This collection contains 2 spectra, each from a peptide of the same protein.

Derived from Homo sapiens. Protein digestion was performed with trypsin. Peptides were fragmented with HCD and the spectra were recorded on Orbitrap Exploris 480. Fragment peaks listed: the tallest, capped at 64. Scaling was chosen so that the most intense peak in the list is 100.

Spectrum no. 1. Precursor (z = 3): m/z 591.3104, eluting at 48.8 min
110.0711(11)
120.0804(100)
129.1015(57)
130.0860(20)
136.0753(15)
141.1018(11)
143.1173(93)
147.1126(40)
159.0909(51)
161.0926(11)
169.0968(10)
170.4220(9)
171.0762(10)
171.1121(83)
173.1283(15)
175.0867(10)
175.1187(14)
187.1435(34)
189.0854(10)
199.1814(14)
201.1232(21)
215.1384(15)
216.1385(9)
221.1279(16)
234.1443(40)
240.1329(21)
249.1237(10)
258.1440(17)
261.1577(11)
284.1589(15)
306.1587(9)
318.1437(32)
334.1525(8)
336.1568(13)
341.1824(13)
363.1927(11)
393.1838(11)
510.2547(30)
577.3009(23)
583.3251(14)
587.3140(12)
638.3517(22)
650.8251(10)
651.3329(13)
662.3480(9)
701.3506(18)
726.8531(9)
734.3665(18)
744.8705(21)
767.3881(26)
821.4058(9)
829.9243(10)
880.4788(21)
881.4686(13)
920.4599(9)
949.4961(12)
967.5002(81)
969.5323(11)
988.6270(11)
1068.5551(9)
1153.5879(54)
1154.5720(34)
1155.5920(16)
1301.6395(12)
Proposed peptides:
1. LGISTFWSLEKFESK 99%
Fragment matches:
  147.1126 y1
  234.1443 y2
  363.1927 y3
  510.2547 y4
  638.3517 y5
  767.3881 y6
  880.4788 y7
  967.5002 y8
  1153.5879 y9
  577.3009 y9 2+
  650.8251 y10 2+
  701.3506 y11 2+
  744.8705 y12 2+
  829.9243 y14 2+
  171.1121 b2
  129.1015 y1-H2O
  130.0860 y1-NH3
  216.1385 y2-H2O
  949.4961 y8-H2O
  821.4058 y14-NH3 2+
  143.1173 a2
  161.0926 internal ST-CO
  171.0762 internal ST-H2O
  173.1283 internal IS-CO
  189.0854 internal ST
  201.1232 internal IS
  221.1279 internal TF-CO
  240.1329 internal EK-H2O
  249.1237 internal TF
  258.1440 internal EK
  306.1587 internal FW-CO
  318.1437 internal STF-H2O
  334.1525 internal FW
  336.1568 internal STF
  120.0804 imm F
  159.0909 imm W
  651.3329 y10 2+ isotope

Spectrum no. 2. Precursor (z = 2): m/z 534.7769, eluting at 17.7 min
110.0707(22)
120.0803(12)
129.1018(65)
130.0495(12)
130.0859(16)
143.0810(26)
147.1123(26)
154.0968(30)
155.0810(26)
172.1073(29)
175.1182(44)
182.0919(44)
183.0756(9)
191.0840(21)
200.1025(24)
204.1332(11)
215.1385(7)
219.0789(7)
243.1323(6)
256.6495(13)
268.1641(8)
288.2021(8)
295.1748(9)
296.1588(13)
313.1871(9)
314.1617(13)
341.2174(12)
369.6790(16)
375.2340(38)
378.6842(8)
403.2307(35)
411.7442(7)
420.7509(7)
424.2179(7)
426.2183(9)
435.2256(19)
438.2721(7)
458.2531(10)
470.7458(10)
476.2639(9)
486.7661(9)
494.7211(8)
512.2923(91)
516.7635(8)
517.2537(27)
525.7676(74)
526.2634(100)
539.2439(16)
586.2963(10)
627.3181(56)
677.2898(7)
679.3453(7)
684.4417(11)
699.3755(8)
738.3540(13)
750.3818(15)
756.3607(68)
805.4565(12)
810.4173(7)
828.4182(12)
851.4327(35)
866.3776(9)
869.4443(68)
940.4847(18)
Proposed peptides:
1. QALEDHSIR 90%
Fragment matches:
  175.1182 y1
  288.2021 y2
  375.2340 y3
  512.2923 y4
  256.6495 y4 2+
  627.3181 y5
  314.1617 y5 2+
  756.3607 y6
  378.6842 y6 2+
  869.4443 y7
  435.2256 y7 2+
  940.4847 y8
  470.7458 y8 2+
  200.1025 b2
  313.1871 b3
  738.3540 y6-H2O
  369.6790 y6-H2O 2+
  851.4327 y7-H2O
  426.2183 y7-H2O 2+
  182.0919 b2-H2O
  183.0756 b2-NH3
  295.1748 b3-H2O
  296.1588 b3-NH3
  424.2179 b4-H2O
  539.2439 b5-H2O
  677.2898 b6-NH3
  172.1073 a2
  525.7676 p-H2O 2+
  526.2634 p-NH3 2+
  215.1385 internal LE-CO
  243.1323 internal LE
  110.0707 imm H

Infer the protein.
Kinesin-like protein KIF14 (KIF14, Q15058).